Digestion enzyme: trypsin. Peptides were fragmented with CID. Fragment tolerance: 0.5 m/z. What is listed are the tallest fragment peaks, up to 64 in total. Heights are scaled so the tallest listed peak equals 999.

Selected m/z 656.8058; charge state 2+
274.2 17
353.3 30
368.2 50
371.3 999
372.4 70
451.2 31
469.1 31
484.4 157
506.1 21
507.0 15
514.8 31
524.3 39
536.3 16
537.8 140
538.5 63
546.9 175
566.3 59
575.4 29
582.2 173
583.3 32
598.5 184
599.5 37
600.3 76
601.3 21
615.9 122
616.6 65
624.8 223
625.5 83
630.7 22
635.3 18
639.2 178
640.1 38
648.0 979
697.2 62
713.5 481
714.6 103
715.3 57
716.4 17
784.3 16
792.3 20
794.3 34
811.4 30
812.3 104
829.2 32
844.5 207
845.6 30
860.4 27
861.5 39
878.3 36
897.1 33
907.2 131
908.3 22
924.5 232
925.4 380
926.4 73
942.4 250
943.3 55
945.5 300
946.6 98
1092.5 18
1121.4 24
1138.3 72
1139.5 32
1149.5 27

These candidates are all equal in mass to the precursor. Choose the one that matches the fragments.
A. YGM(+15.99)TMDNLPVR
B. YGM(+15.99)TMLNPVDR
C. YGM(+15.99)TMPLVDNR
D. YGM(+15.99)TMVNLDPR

Option A. Series b and y, matched ions: 18 for A, 12 for B, 13 for C and 12 for D.

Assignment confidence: 0.99
Fragment ions: y2 274.2, y3-H2O 353.3, b3 368.2, y3 371.3, y3 isotope 372.4, b4-H2O 451.2, b4 469.1, y4 484.4, y9-H2O++ 537.8, y9++ 546.9, y10++ 575.4, b5-H2O 582.2, b5-H2O isotope 583.3, y5 598.5, y5 isotope 599.5, b5 600.3, b5 isotope 601.3, p-H2O++ 648.0, b6-H2O 697.2, y6 713.5, y6 isotope 714.6, b6 715.3, b6 isotope 716.4, b7-H2O 811.4, b7-NH3 812.3, b7 829.2, y7 844.5, y7 isotope 845.6, b8-H2O 924.5, b8-NH3 925.4, b8-NH3 isotope 926.4, b8 942.4, b8 isotope 943.3, y8 945.5, y8 isotope 946.6, y9 1092.5, b10-NH3 1121.4, y10 1149.5